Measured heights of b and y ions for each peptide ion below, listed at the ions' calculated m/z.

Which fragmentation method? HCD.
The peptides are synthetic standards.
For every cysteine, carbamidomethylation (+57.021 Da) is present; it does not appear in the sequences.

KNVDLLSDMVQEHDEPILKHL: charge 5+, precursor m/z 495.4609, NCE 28
132.102   16 [y1];
269.161   20 [y2];
342.214   5 [b3];
360.742   17 [y6^2];
385.724   2 [b7^2];
397.256   4 [y3];
457.241   23 [b4];
482.777   2 [y8^2];
486.596   9 [y12^3];
510.340   6 [y4];
530.277   26 [y13^3];
551.306   5 [y9^2];
568.619   13 [y14^3];
570.325   100 [b5];
597.630   41 [y15^3];
615.828   10 [y10^2];
635.324   2 [y16^3];
679.857   27 [y11^2];
683.409   10 [b6];
720.477   5 [y6];
729.391   38 [y12^2];
794.911   28 [y13^2];
849.519   2 [y7];
852.425   11 [y14^2];
895.941   4 [y15^2]

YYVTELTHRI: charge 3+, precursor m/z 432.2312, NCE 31
132.102   3 [y1];
213.135   6 [y3^2];
263.658   6 [y4^2];
288.203   11 [y2];
320.200   9 [y5^2];
327.134   15 [b2];
384.722   9 [y6^2];
425.262   38 [y3];
435.246   35 [y7^2];
484.780   16 [y8^2];
526.310   92 [y4];
527.250   2 [b4];
566.311   5 [y9^2];
639.394   75 [y5];
768.436   60 [y6];
869.484   100 [y7];
968.552   7 [y8]

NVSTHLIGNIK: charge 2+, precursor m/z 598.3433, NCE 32
147.113   35 [y1];
214.119   60 [b2];
260.197   14 [y2];
301.151   11 [b3];
374.240   6 [y3];
397.748   40 [y7^2];
431.261   52 [y4];
448.272   16 [y8^2];
468.749   1 [b9^2];
491.788   59 [y9^2];
539.257   15 [b5];
541.322   21 [y10^2];
544.345   54 [y5];
652.341   22 [b6];
657.429   54 [y6];
765.425   16 [b7];
794.488   44 [y7];
822.447   7 [b8];
895.536   25 [y8];
936.490   25 [b9];
982.568   100 [y9];
1049.574   9 [b10];
1081.636   2 [y10]

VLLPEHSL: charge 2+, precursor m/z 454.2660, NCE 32
110.071   20 [imm. H];
213.160   100 [b2];
219.134   3 [y2];
291.648   15 [y5^2];
326.244   3 [b3];
348.190   5 [y6^2];
356.193   51 [y3];
485.235   9 [y4];
582.288   100 [y5];
695.372   59 [y6];
808.456   7 [y7]

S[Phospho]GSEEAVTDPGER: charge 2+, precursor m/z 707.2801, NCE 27
175.119   3 [y1];
225.027   1 [b2];
312.059   7 [b3];
361.183   1 [y3];
441.102   5 [b4];
458.236   100 [y4];
570.144   8 [b5];
573.263   17 [y5];
641.181   7 [b6];
674.310   58 [y6];
740.250   4 [b7];
773.379   38 [y7];
844.416   46 [y8];
973.458   25 [y9];
1102.501   13 [y10]

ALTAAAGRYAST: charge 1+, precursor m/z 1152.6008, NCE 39
120.066   3 [y1];
185.128   66 [b2];
207.098   8 [y2];
286.176   100 [b3];
357.213   67 [b4];
428.250   71 [b5];
441.198   6 [y4];
499.287   26 [b6];
556.309   8 [b7];
597.299   7 [y5];
654.321   10 [y6];
712.410   62 [b8];
725.358   8 [y7];
796.395   10 [y8];
867.432   12 [y9];
875.473   7 [b9];
946.510   7 [b10];
968.480   5 [y10];
1033.542   20 [b11]

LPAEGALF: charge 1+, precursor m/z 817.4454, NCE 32
211.144   20 [b2];
279.170   8 [y2];
282.181   20 [b3];
411.224   29 [b4];
468.245   15 [b5];
539.282   100 [b6];
652.366   20 [b7];
704.361   30 [y7]

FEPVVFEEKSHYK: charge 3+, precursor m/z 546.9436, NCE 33
147.113   15 [y1];
277.118   67 [b2];
310.176   24 [y2];
331.685   2 [y5^2];
396.206   5 [y6^2];
447.235   12 [y3];
460.727   4 [y7^2];
473.239   2 [b4];
534.267   55 [y4];
572.308   8 [b5];
583.796   67 [y9^2];
633.330   28 [y10^2];
662.362   13 [y5];
681.856   100 [y11^2];
746.378   2 [y12^2];
791.405   19 [y6];
920.447   25 [y7];
1067.516   50 [y8];
1166.584   39 [y9];
1265.652   4 [y10]

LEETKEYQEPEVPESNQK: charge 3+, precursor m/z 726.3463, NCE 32
243.134   22 [b2];
275.171   2 [y2];
351.674   20 [y6^2];
372.177   5 [b3];
389.214   4 [y3];
401.209   2 [y7^2];
473.224   3 [b4];
476.246   14 [y4];
511.245   2 [b8^2];
514.256   12 [y9^2];
575.767   2 [b9^2];
605.289   7 [y5];
624.293   2 [b10^2];
702.342   100 [y6];
730.362   6 [b6];
801.410   16 [y7];
893.425   5 [b7];
930.453   6 [y8];
967.953   2 [y16^2];
1021.484   6 [b8];
1027.505   27 [y9];
1150.526   11 [b9];
1156.548   2 [y10];
1376.622   3 [b11]